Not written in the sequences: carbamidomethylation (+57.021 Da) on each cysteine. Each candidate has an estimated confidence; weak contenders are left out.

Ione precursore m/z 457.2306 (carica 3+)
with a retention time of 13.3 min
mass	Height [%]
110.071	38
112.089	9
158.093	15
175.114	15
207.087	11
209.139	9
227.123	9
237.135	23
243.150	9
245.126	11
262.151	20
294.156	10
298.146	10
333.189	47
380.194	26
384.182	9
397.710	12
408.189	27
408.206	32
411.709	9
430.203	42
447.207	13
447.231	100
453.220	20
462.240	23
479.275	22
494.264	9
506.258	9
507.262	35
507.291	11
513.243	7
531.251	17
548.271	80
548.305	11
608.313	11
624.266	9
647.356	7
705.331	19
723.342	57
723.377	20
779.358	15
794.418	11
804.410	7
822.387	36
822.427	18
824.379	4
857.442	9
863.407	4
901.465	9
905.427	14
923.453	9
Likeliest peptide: GGGVHVTDVTNASR - 99%
Mods: none
Monoisotopic mass: 1368.6746 Da
Precursor error: -3.4 ppm
Explained intensity: 67%
Cleavages seen: 8 of 13
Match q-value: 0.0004
Measured neutral mass: 1368.670 Da
Residues whose order the peaks leave open: G1-H5, S13-R14
Annotated peaks: {"y(4)": 447.231, "y(5)": 548.271, "b(8)": 723.342, "y(3)": 333.189, "y(4)-NH3": 430.203, "Imm-H": 110.071, "b(6)": 507.262, "b(5)": 408.206, "b(10) 2+": 462.240, "VH internal": 237.135, "a(6)": 479.275, "y(2)": 262.151, "b(10)-H2O 2+": 453.220, "b(8)-H2O": 705.331, "y(5)-NH3": 531.251, "y(1)-NH3": 158.093, "y(2)-NH3": 245.126, "b(7)": 608.313, "GVH internal": 294.156, "b(10)": 923.453, "b(9) 2+": 411.709, "Imm-R-NH3": 112.089, "VH-CO internal": 209.139, "b(9)-H2O": 804.410, "y(6)": 647.356, "y(8)": 863.407}

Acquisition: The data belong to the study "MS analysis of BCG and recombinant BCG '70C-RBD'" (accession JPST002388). Sample details: organism: Mycobacterium bovis BCG; medium: Sauton medium; extract: SDS-PAGE gel band, in-gel trypsin digest. Protease for the digest: trypsin. Instrument: TripleTOF 5600.